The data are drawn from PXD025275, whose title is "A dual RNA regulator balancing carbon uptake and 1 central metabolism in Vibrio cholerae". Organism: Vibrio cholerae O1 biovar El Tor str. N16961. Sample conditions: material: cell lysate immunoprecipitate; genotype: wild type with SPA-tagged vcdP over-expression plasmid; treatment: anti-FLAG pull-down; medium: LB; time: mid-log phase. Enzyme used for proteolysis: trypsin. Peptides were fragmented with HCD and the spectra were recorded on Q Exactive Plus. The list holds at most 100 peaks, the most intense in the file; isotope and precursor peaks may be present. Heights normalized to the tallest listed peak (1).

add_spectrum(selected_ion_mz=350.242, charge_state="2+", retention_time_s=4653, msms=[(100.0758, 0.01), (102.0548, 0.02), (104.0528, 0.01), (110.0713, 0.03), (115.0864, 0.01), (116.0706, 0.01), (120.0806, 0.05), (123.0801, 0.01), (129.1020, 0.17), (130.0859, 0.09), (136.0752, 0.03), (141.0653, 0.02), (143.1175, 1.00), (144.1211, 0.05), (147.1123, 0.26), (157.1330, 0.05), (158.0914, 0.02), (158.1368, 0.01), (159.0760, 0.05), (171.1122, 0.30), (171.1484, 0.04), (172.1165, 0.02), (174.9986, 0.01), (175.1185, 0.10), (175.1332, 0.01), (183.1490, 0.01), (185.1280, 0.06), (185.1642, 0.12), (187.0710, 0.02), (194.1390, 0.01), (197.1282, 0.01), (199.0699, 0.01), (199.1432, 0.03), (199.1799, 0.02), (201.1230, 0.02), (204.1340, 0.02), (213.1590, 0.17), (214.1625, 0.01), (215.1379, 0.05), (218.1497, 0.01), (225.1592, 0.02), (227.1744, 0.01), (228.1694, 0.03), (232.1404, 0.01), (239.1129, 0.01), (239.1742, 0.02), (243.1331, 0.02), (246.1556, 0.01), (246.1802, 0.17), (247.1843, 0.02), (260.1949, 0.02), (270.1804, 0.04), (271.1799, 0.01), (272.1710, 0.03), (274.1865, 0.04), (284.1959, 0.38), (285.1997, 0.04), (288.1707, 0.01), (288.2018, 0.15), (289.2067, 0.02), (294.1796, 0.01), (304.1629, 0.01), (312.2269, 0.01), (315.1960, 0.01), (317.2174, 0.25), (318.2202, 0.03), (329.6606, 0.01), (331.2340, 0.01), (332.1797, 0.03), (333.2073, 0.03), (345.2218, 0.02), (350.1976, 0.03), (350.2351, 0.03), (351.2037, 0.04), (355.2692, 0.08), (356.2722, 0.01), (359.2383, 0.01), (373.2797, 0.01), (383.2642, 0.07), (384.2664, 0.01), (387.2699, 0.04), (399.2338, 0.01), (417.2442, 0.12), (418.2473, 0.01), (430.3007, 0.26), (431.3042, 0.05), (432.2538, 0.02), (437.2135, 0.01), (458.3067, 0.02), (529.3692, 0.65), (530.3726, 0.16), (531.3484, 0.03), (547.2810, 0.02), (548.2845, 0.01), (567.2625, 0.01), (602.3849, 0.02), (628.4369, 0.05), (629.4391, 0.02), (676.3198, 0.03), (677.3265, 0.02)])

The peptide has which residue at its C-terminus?
Lysine, i.e. K.

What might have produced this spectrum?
{"AVVLAVK": "99%"}

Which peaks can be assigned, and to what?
[(129.1020, "y1-18"), (130.0859, "y1-17"), (143.1175, "a2"), (144.1211, "a2 isotope"), (147.1123, "y1"), (157.1330, "internal LA-28"), (158.1368, "internal LA-28 isotope"), (171.1122, "b2"), (171.1484, "internal VV-28"), (172.1165, "b2 isotope"), (185.1280, "internal LA"), (185.1642, "internal VL-28"), (199.1432, "internal VV"), (213.1590, "internal VL"), (214.1625, "internal VL isotope"), (228.1694, "y2-18"), (246.1802, "y2"), (247.1843, "y2 isotope"), (270.1804, "b3"), (284.1959, "internal VLA"), (285.1997, "internal VLA isotope"), (312.2269, "internal VVL"), (317.2174, "y3"), (318.2202, "y3 isotope"), (355.2692, "a4"), (356.2722, "a4 isotope"), (383.2642, "b4"), (384.2664, "b4 isotope"), (430.3007, "y4"), (431.3042, "y4 isotope"), (529.3692, "y5"), (530.3726, "y5 isotope"), (628.4369, "y6"), (629.4391, "y6 isotope")]

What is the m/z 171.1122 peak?
That's b2 at m/z 171.1122, in other words the first 2 residues (AV), charge 1+.

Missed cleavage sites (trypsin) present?
There are none.

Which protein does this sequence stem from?
Ion-translocating oxidoreductase complex subunit G (rnfG, Q9KT90), residues 180 to 186.